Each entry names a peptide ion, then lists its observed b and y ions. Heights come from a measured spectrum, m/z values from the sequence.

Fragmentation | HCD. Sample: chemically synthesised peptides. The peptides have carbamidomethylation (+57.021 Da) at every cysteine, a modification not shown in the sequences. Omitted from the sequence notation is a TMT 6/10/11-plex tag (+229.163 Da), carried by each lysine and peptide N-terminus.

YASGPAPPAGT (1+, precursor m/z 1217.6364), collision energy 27
(345.177, 1%) y4
(393.234, 4%) b1
(442.230, 48%) y5
(464.271, 8%) b2
(551.303, 10%) b3
(608.324, 14%) b4
(610.320, 5%) y7
(667.341, 7%) y8
(705.377, 3%) b5
(754.373, 4%) y9
(776.414, 100%) b6
(825.410, 5%) y10
(873.467, 7%) b7
(1041.557, 17%) b9
(1098.578, 12%) b10

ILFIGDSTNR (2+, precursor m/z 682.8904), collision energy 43
(175.119, 79%) y1
(289.162, 12%) y2
(343.254, 100%) b1
(390.210, 7%) y3
(456.338, 55%) b2
(477.242, 92%) y4
(592.269, 3%) y5
(603.407, 45%) b3
(649.290, 8%) y6
(716.491, 9%) b4
(762.374, 7%) y7
(773.512, 4%) b5
(888.539, 13%) b6
(909.442, 9%) y8
(975.571, 2%) b7
(1022.527, 13%) y9
(1190.662, 2%) b9

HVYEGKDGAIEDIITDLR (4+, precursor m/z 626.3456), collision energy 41
(175.119, 21%) y1
(184.118, 2%) b1^2+
(233.652, 4%) b2^2+
(288.203, 100%) y2
(315.184, 5%) b3^2+
(367.229, 40%) b1
(379.705, 6%) b4^2+
(391.566, 2%) b6^3+
(403.230, 5%) y3
(429.908, 13%) b7^3+
(448.915, 19%) b8^3+
(466.298, 37%) b2
(472.594, 7%) b9^3+
(504.278, 27%) y4
(586.845, 5%) b6^2+
(617.362, 31%) y5
(629.361, 8%) b3
(644.359, 21%) b7^2+
(672.869, 20%) b8^2+
(708.388, 38%) b9^2+
(730.446, 12%) y6
(758.403, 5%) b4
(764.930, 6%) b10^2+
(829.451, 3%) b11^2+
(845.473, 12%) y7
(886.965, 25%) b12^2+
(974.515, 8%) y8

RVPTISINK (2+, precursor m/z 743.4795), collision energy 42
(376.276, 57%) y1
(386.271, 100%) b1
(485.340, 16%) b2
(490.319, 37%) y2
(603.403, 15%) y3
(683.440, 6%) b4
(690.435, 28%) y4
(796.524, 3%) b5
(803.519, 6%) y5
(883.556, 5%) b6
(904.567, 7%) y6
(996.640, 4%) b7
(1001.619, 44%) y7
(1100.688, 12%) y8
(1110.683, 10%) b8

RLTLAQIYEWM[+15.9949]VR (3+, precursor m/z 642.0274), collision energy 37
(175.119, 24%) y1
(193.639, 4%) b1^2+
(274.187, 7%) y2
(300.705, 6%) b3^2+
(357.247, 6%) b4^2+
(386.271, 2%) b1
(392.766, 18%) b5^2+
(421.223, 3%) y3
(456.795, 100%) b6^2+
(513.337, 37%) b7^2+
(594.869, 21%) b8^2+
(600.403, 2%) b3
(607.302, 13%) y4
(659.390, 47%) b9^2+
(713.487, 6%) b4
(736.345, 13%) y5
(752.430, 8%) b10^2+
(784.524, 16%) b5
(825.947, 2%) b11^2+
(875.482, 1%) b12^2+
(899.408, 19%) y6
(912.583, 32%) b6
(1012.492, 6%) y7
(1025.667, 8%) b7
(1140.551, 2%) y8
(1188.730, 2%) b8
(1317.773, 5%) b9

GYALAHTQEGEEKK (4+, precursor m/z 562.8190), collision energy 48
(287.192, 16%) b1
(288.197, 1%) y3^3+
(367.270, 6%) y2^2+
(376.276, 22%) y1
(421.740, 3%) b6^2+
(431.792, 7%) y3^2+
(450.255, 51%) b2
(472.264, 5%) b7^2+
(496.313, 2%) y4^2+
(521.292, 100%) b3
(524.824, 10%) y5^2+
(589.345, 8%) y6^2+
(634.376, 73%) b4
(653.374, 3%) y7^2+
(703.898, 3%) y8^2+
(705.413, 41%) b5
(842.472, 1%) b6
(1048.640, 1%) y5

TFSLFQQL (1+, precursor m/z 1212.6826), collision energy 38
(260.160, 1%) y2
(331.218, 41%) b1
(478.286, 39%) b2
(565.318, 100%) b3
(678.402, 49%) b4
(825.471, 24%) b5
(953.529, 14%) b6
(1081.588, 2%) b7

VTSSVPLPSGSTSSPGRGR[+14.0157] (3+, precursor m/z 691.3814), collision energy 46
(189.135, 9%) y1
(246.156, 4%) y2
(278.669, 4%) y5^2+
(322.185, 2%) y6^2+
(329.239, 25%) b1
(416.225, 1%) y8^2+
(430.286, 15%) b2
(488.252, 2%) y10^2+
(517.318, 27%) b3
(531.768, 2%) y11^2+
(556.331, 5%) y5
(580.294, 11%) y12^2+
(604.350, 100%) b4
(636.836, 1%) y13^2+
(643.363, 2%) y6
(703.419, 48%) b5
(730.395, 2%) y7
(800.472, 2%) b6
(913.556, 3%) b7
(1062.529, 1%) y11
(1159.581, 3%) y12

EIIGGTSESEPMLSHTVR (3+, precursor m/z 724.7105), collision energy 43
(175.119, 25%) y1
(256.651, 3%) y4^2+
(274.187, 8%) y2
(300.167, 3%) y5^2+
(356.709, 2%) y6^2+
(359.213, 75%) b1
(375.235, 12%) y3
(422.229, 2%) y7^2+
(470.755, 5%) y8^2+
(472.297, 100%) b2
(512.294, 14%) y4
(585.381, 65%) b3
(599.326, 37%) y5
(642.402, 36%) b4
(699.424, 46%) b5
(712.410, 30%) y6
(800.472, 22%) b6
(843.451, 21%) y7
(887.504, 11%) b7
(940.503, 56%) y8
(1016.546, 7%) b8
(1069.546, 3%) y9
(1103.578, 4%) b9
(1156.578, 7%) y10
(1232.621, 3%) b10

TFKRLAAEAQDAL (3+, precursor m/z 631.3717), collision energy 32
(132.102, 63%) y1
(203.139, 47%) y2
(318.166, 5%) y3
(688.427, 26%) b8^2+
(723.945, 26%) b9^2+
(787.975, 26%) b10^2+
(845.488, 100%) b11^2+
(881.007, 26%) b12^2+

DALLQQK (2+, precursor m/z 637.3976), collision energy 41
(345.197, 70%) b1
(376.276, 53%) y1
(416.234, 76%) b2
(504.334, 41%) y2
(529.318, 100%) b3
(632.393, 39%) y3
(642.402, 61%) b4
(745.477, 37%) y4
(770.461, 37%) b5
(858.561, 10%) y5
(898.520, 13%) b6
(929.598, 21%) y6

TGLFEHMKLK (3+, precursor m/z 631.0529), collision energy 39
(331.218, 31%) b1
(376.276, 100%) y1
(388.239, 47%) b2
(423.812, 15%) y3^2+
(457.750, 10%) b6^2+
(489.360, 57%) y2
(501.323, 66%) b3
(557.862, 26%) y5^2+
(622.383, 7%) y6^2+
(648.392, 46%) b4
(695.918, 12%) y7^2+
(701.899, 7%) b8^2+
(752.460, 5%) y8^2+
(758.442, 5%) b9^2+
(777.434, 81%) b5
(780.970, 6%) y9^2+
(846.618, 16%) y3
(914.493, 35%) b6
(977.658, 17%) y4
(1045.534, 16%) b7
(1114.717, 11%) y5
(1243.760, 5%) y6

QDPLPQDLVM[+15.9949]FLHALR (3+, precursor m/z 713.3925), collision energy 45
(120.081, 4%) imm. F
(175.119, 15%) y1
(248.653, 3%) y4^2+
(288.203, 5%) y2
(358.229, 24%) b1
(359.240, 12%) y3
(473.256, 100%) b2
(496.299, 14%) y4
(570.308, 36%) b3
(609.383, 8%) y5
(683.393, 51%) b4
(756.452, 10%) y6
(908.504, 1%) b6
(1023.531, 9%) b7
(1136.615, 1%) b8

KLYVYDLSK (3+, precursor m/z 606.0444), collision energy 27
(294.218, 4%) b1^2+
(350.760, 9%) b2^2+
(376.276, 10%) y1
(432.291, 30%) b3^2+
(463.308, 27%) y2
(481.826, 51%) b4^2+
(563.357, 34%) b5^2+
(576.392, 41%) y3
(620.871, 100%) b6^2+
(677.413, 32%) b7^2+
(691.419, 23%) y4
(720.929, 8%) b8^2+
(854.482, 19%) y5
(863.576, 3%) b3
(953.551, 9%) y6
(1116.614, 3%) y7